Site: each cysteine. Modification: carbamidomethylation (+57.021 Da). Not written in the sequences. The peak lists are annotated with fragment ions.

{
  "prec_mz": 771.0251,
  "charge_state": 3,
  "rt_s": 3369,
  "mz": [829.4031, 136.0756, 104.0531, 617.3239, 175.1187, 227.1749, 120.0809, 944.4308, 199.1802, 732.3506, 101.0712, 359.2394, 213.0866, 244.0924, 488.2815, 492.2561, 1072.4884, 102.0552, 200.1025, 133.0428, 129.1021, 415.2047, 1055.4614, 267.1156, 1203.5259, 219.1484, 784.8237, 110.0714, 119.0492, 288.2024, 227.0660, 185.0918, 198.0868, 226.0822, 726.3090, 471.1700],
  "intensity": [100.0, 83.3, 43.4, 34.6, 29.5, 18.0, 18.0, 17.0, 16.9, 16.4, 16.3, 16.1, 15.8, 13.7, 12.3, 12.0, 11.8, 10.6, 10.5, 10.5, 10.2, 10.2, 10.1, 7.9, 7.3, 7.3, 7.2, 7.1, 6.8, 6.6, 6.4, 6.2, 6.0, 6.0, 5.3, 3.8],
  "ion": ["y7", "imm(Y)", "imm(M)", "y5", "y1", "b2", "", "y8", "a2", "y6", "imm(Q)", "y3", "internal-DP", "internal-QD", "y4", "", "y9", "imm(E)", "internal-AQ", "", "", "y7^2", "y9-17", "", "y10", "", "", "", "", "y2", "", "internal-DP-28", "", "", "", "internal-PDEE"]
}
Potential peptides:
* ILAQMTGTEYMQDPDEEALR	0.99
Modified residues: none
Backbone bonds with an ion: 11 of 19
Neutral mass: 2310.053 Da
Residues whose order the peaks leave open: A3-Y10

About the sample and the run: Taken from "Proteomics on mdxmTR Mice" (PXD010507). Organism of origin: Mus musculus. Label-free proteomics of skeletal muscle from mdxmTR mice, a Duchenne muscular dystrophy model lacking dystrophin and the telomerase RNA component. The sample: strain: mdxmTR; material: skeletal muscle. Protease used: trypsin. The instrument used was Q Exactive.